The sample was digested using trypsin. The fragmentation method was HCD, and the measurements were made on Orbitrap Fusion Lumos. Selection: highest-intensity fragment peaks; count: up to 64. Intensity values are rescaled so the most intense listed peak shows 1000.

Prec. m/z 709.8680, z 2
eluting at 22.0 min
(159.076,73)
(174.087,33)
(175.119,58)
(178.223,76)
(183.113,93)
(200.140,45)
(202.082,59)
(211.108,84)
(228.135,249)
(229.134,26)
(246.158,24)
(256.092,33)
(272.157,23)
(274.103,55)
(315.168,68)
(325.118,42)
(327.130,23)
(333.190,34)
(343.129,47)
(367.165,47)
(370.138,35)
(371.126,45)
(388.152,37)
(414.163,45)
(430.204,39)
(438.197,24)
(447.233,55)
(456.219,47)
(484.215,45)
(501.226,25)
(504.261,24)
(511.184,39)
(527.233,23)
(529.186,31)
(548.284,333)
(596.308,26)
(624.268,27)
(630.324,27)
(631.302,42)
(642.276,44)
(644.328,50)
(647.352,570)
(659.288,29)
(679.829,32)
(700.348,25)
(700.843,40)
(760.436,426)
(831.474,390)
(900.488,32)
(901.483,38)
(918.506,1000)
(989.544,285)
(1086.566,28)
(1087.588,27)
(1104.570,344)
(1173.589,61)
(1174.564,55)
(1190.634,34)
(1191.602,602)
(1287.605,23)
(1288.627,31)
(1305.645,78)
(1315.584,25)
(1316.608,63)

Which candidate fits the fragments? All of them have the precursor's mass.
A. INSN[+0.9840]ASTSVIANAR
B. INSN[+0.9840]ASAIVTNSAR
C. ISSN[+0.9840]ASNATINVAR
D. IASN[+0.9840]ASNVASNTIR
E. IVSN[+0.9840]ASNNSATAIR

B, that is, INSN[+0.9840]ASAIVTNSAR. The b and y ion matches total 13 for A, 17 for B, 4 for C, 5 for D and 2 for E.

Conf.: secure, 99%
Ion assignments: int(AS) at 159.08, int(NS-28) at 174.09, y1 at 175.12, a2 at 200.14, int(NS) at 202.08, b2-17 at 211.11, b2 at 228.14, y2-17 at 229.13, y2 at 246.16, int(SN[+0.9840]A-18) at 256.09, int(SN[+0.9840]A) at 274.10, b3 at 315.17, y3 at 333.19, int(NSN[+0.9840]A) at 388.15, y4-17 at 430.20, y4 at 447.23, y5 at 548.28, y12(2+) at 596.31, y6-17 at 630.32, b7-17 at 642.28, y13-18(2+) at 644.33, y6 at 647.35, y7 at 760.44, y8 at 831.47, y9-18 at 900.49, y9-17 at 901.48, y9 at 918.51, y10 at 989.54, y11-18 at 1086.57, y11 at 1104.57, b12 at 1173.59, y12-17 at 1174.56, y12 at 1191.60, y13-17 at 1288.63, y13 at 1305.65